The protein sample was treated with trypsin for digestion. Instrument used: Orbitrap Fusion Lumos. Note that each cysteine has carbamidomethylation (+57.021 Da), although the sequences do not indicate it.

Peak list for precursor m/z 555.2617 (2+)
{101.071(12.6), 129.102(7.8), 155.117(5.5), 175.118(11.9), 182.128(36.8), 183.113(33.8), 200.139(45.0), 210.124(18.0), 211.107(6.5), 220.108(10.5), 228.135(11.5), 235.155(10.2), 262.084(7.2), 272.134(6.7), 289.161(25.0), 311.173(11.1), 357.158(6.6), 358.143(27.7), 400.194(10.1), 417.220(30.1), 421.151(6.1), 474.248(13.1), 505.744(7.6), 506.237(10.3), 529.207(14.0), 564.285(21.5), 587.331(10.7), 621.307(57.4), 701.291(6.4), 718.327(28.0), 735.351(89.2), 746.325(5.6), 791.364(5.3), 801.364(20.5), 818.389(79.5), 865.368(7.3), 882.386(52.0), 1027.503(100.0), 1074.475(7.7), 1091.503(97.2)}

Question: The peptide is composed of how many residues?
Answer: Peptide length = 9 residues.

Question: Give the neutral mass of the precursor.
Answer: 1108.509 Da; that is (m/z − 1.00728) times 2.

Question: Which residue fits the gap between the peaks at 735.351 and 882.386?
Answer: Here the gap is 147.035, a match for methionine (M) with oxidation with its residue mass of 147.035.

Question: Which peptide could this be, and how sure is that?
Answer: {"QVM[Oxidation]NGFQNR": "near certain, 99%"}

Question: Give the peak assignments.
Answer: {"101.071": "a1+", "175.118": "y1+", "200.139": "a2+", "210.124": "b2-H2O+", "211.107": "b2-NH3+", "228.135": "b2+", "262.084": "M[Oxidation]N internal", "272.134": "y2-NH3+", "289.161": "y2+", "311.173": "b3-CH4SO+", "357.158": "b3-H2O+", "358.143": "b3-NH3+", "400.194": "y3-NH3+", "417.220": "y3+", "529.207": "b5-NH3+", "564.285": "y4+", "621.307": "y5+", "718.327": "y6-NH3+", "735.351": "y6+", "818.389": "y7-CH4SO+", "865.368": "y7-NH3+", "882.386": "y7+"}

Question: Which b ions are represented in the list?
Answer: b2.

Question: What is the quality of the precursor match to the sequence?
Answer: Theory gives m/z 555.2615; the error is then +0.4 ppm.